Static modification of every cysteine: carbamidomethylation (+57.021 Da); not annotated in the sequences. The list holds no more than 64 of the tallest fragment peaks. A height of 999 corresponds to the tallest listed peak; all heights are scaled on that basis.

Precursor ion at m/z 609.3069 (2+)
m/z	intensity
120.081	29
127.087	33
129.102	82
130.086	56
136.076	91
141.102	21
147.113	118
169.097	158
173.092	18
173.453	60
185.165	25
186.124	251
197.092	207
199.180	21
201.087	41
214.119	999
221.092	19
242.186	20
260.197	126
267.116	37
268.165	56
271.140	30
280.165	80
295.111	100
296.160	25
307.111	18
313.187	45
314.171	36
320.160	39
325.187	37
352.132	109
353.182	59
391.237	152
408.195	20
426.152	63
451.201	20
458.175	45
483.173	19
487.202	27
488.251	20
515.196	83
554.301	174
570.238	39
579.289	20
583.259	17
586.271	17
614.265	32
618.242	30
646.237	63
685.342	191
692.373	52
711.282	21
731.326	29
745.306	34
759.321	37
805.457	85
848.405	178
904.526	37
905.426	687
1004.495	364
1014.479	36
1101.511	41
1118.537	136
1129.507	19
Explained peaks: [(147.11, "y1"), (260.20, "y2"), (391.24, "y3"), (554.30, "y4"), (685.34, "y5"), (848.41, "y6"), (905.43, "y7"), (1004.50, "y8"), (1118.54, "y9"), (214.12, "b2"), (313.19, "b3"), (129.10, "y1-H2O"), (130.09, "y1-NH3"), (242.19, "y2-H2O"), (1101.51, "y9-NH3"), (197.09, "b2-NH3"), (296.16, "b3-NH3"), (353.18, "b4-NH3"), (186.12, "a2"), (221.09, "internal GY"), (267.12, "internal YM-CO"), (271.14, "internal NVG"), (295.11, "internal YM"), (320.16, "internal VGY"), (352.13, "internal GYM"), (408.20, "internal YML"), (426.15, "internal MYM"), (451.20, "internal VGYM"), (458.18, "internal YMY"), (515.20, "internal GYMY"), (136.08, "Imm-Y")]
Potential peptides:
* VNVGYMYMLK | 0.99
Elemental formula: C56H88N12O14S2
Precursor error: +0.7 ppm
Explained intensity: 78%

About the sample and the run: Species in the dataset: Sulfurospirillum multivorans and Sulfurospirillum cavolei NBRC 109482. Sample details: material: cells; extract: crude extract, short SDS gel cleanup. Proteolytic enzyme: trypsin. Fragmentation by HCD; spectra measured on Orbitrap Fusion.